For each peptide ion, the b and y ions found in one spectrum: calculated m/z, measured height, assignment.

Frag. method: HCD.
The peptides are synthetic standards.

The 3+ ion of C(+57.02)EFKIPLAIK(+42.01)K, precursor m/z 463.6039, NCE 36
147.1128 [8.0] "y1"
290.0805 [59.0] "b2"
317.2183 [100.0] "y2"
356.2418 [20.0] "y6(2+)"
388.1940 [5.0] "b6(2+)"
430.3024 [27.0] "y3"
437.1489 [33.0] "b3"
501.3395 [71.0] "y4"
565.2439 [9.0] "b4"
614.4236 [27.0] "y5"
678.3279 [15.0] "b5"
711.4763 [34.0] "y6"

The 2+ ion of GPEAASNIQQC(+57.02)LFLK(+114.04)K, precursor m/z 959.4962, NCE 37
147.1128 [10.0] "y1"
155.0815 [54.0] "b2"
284.1241 [66.0] "b3"
355.1612 [30.0] "b4"
389.2507 [100.0] "y2"
426.1983 [16.0] "b5"
502.3347 [52.0] "y3"
627.2733 [7.0] "b7"
649.4032 [45.0] "y4"
740.3574 [9.0] "b8"
762.4872 [18.0] "y5"
922.5179 [29.0] "y6"
1050.5764 [12.0] "y7"
1178.6350 [15.0] "y8"
1291.7191 [11.0] "y9"
1405.7621 [9.0] "y10"
1492.7941 [12.0] "y11"

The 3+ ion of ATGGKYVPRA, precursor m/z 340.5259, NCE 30
172.1080 [2.0] "y3(2+)"
173.0921 [11.0] "b2"
246.1561 [4.0] "y2"
343.2088 [73.0] "y3"
367.2214 [7.0] "y6(2+)"
395.7321 [5.0] "y7(2+)"
415.2299 [2.0] "b5"
424.2429 [21.0] "y8(2+)"
442.2773 [40.0] "y4"
465.7614 [3.0] "b9(2+)"
474.7667 [14.0] "y9(2+)"
578.2933 [5.0] "b6"
605.3406 [100.0] "y5"
733.4355 [5.0] "y6"
790.4570 [4.0] "y7"
847.4785 [3.0] "y8"

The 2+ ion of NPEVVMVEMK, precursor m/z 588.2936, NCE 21
212.1030 [25.0] "b2"
278.1533 [18.0] "y2"
341.1456 [22.0] "b3"
407.1959 [15.0] "y3"
440.2140 [27.0] "b4"
482.7457 [3.0] "y8(2+)"
506.2643 [12.0] "y4"
531.2721 [100.0] "y9(2+)"
539.2824 [12.0] "b5"
637.3048 [38.0] "y5"
670.3229 [6.0] "b6"
736.3732 [65.0] "y6"
769.3913 [7.0] "b7"
835.4416 [39.0] "y7"
898.4339 [9.0] "b8"
964.4842 [22.0] "y8"
1029.4744 [2.0] "b9"

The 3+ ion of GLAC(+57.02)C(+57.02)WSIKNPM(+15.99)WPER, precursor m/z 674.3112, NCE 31
171.1128 [82.0] "b2"
175.1190 [41.0] "y1"
242.1499 [30.0] "b3"
294.1505 [6.0] "y4(2+)"
401.2143 [57.0] "y3"
402.1806 [7.0] "b4"
416.1945 [52.0] "y6(2+)"
537.2635 [28.0] "y8(2+)"
562.2112 [6.0] "b5"
587.2936 [60.0] "y4"
593.8055 [12.0] "y9(2+)"
637.3215 [35.0] "y10(2+)"
730.3612 [31.0] "y11(2+)"
734.3290 [16.0] "y5"
810.3765 [40.0] "y12(2+)"
831.3818 [100.0] "y6"
890.3918 [46.0] "y13(2+)"
925.9104 [55.0] "y14(2+)"
945.4247 [50.0] "y7"
1073.5197 [36.0] "y8"
1190.5446 [9.0] "b10"
1273.6357 [10.0] "y10"

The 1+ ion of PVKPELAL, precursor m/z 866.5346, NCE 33
132.1019 [1.0] "y1"
197.1284 [20.0] "b2"
203.1390 [3.0] "y2"
316.2231 [9.0] "y3"
325.2234 [29.0] "b3"
422.2762 [4.0] "b4"
445.2657 [2.0] "y4"
542.3184 [100.0] "y5"
551.3188 [9.0] "b5"
664.4028 [30.0] "b6"
670.4134 [37.0] "y6"
735.4399 [22.0] "b7"
769.4818 [3.0] "y7"

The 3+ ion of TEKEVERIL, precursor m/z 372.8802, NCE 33
132.1019 [18.0] "y1"
231.0975 [5.0] "b2"
245.1860 [5.0] "y2"
359.1925 [5.0] "b3"
401.2871 [51.0] "y3"
436.7273 [9.0] "b7(2+)"
443.7715 [13.0] "y7(2+)"
488.2351 [14.0] "b4"
508.2928 [3.0] "y8(2+)"
530.3297 [99.0] "y4"
587.3035 [1.0] "b5"
629.3981 [72.0] "y5"
758.4407 [100.0] "y6"
886.5356 [1.0] "y7"

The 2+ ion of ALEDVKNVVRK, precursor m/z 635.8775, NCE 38
147.1128 [18.0] "y1"
185.1284 [69.0] "b2"
303.2139 [12.0] "y2"
314.1711 [9.0] "b3"
372.2480 [13.0] "y6(2+)"
402.2823 [9.0] "y3"
421.7822 [10.0] "y7(2+)"
429.1980 [20.0] "b4"
479.2956 [10.0] "y8(2+)"
501.3507 [17.0] "y4"
543.8170 [12.0] "y9(2+)"
600.3589 [12.0] "y10(2+)"
615.3937 [100.0] "y5"
743.4886 [81.0] "y6"
842.5571 [45.0] "y7"
957.5840 [49.0] "y8"
1086.6266 [64.0] "y9"

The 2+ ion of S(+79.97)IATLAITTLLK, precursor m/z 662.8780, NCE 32
147.1128 [17.0] "y1"
260.1969 [14.0] "y2"
281.0897 [26.0] "b2"
352.1268 [16.0] "b3"
373.2809 [8.0] "y3"
474.3286 [15.0] "y4"
575.3763 [31.0] "y5"
688.4603 [38.0] "y6"
759.4974 [100.0] "y7"
872.5815 [56.0] "y8"
973.6292 [79.0] "y9"
1044.6664 [63.0] "y10"

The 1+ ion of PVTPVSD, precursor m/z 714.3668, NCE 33
197.1284 [79.0] "b2"
221.0768 [10.0] "y2"
298.1761 [56.0] "b3"
320.1452 [7.0] "y3"
395.2289 [3.0] "b4"
417.1980 [100.0] "y4"
494.2973 [11.0] "b5"
518.2457 [33.0] "y5"
581.3293 [4.0] "b6"

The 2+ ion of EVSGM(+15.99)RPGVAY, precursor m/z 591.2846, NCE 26
182.0812 [54.0] "y1"
229.1183 [27.0] "b2"
253.1183 [59.0] "y2"
316.1503 [2.0] "b3"
352.1867 [1.0] "y3"
433.7131 [2.0] "y8(2+)"
465.2291 [6.0] "b9(2+)"
477.2291 [22.0] "y9(2+)"
500.7477 [10.0] "b10(2+)"
506.2609 [17.0] "y5"
526.7633 [5.0] "y10(2+)"
662.3621 [14.0] "y6"
676.3083 [7.0] "b6"
773.3610 [3.0] "b7"
809.3975 [7.0] "y7"
830.3825 [2.0] "b8"
866.4189 [21.0] "y8"
929.4509 [21.0] "b9"
953.4509 [100.0] "y9"
1000.4880 [8.0] "b10"

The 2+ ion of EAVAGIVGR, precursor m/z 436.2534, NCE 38
175.1190 [26.0] "y1"
201.0870 [37.0] "b2"
232.1404 [13.0] "y2"
300.1554 [3.0] "b3"
331.2088 [27.0] "y3"
444.2929 [12.0] "y4"
501.3144 [80.0] "y5"
572.3515 [100.0] "y6"
671.4199 [26.0] "y7"
742.4570 [4.0] "y8"

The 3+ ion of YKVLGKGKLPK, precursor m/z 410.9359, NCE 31
147.1128 [31.8] "y1"
244.1656 [60.6] "y2"
271.6867 [6.1] "y5(2+)"
292.1656 [28.8] "b2"
335.7342 [4.5] "y6(2+)"
357.2496 [13.6] "y3"
364.2449 [27.3] "y7(2+)"
391.2340 [18.2] "b3"
420.7869 [59.1] "y8(2+)"
470.3211 [100.0] "y9(2+)"
485.3446 [9.1] "y4"
534.3686 [60.6] "y10(2+)"
542.3661 [33.3] "y5"
542.8475 [3.0] "b10(2+)"
561.3395 [1.5] "b5"
670.4610 [4.5] "y6"
727.4825 [42.4] "y7"
746.4559 [1.5] "b7"
840.5665 [18.2] "y8"
939.6349 [4.5] "y9"